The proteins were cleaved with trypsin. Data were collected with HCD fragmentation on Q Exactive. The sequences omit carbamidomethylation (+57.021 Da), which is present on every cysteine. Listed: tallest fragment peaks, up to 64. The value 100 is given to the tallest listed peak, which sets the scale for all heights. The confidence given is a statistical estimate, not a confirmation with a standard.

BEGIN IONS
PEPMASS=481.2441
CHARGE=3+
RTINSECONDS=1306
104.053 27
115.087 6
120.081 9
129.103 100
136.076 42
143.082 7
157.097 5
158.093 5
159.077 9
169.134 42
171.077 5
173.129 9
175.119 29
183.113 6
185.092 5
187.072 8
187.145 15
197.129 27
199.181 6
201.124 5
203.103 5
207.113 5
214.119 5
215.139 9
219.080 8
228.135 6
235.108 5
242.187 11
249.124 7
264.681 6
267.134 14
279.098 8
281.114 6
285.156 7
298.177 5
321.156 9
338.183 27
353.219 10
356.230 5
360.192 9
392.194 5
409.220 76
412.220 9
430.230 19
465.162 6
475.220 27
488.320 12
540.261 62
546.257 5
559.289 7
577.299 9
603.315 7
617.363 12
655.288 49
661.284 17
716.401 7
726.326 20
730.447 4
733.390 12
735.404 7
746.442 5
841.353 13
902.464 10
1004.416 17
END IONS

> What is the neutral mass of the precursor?
1440.710 Da, calculated as (m/z − 1.00728) × 3.

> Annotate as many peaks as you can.
409.220 y3+ | 540.261 y4+ | 655.288 y5+ | 169.134 internal PV-CO | 136.076 imm. Y | 175.119 y1+ | 197.129 internal PV | 338.183 y2+ | 475.220 internal PVYD | 104.053 imm. M | 726.326 y6+ | 661.284 internal PVYDAD | 1004.416 y8+ | 841.353 y7+ | 242.187 b2+ | 902.464 b8+ | 321.156 y2-NH3+ | 159.077 internal DA-CO | 360.192 internal PVY | 279.098 internal YD | 187.072 internal DA | 716.401 b6+ | 465.162 internal YDAD | 158.093 y1-NH3+ | 235.108 internal AY | 546.257 internal PVYDA | 207.113 internal AY-CO | 392.194 y3-NH3+

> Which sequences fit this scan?
LKPVYDADMAYR (firm, 98%)

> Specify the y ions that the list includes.
y1, y2, y3, y4, y5, y6, y7 and y8.

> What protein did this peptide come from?
Major outer membrane protein (NCTC12000_03173, A0A378K8U5), residues 50 to 61 (not unique: other genes encoding it, 3).

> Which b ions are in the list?
b2, b6 and b8.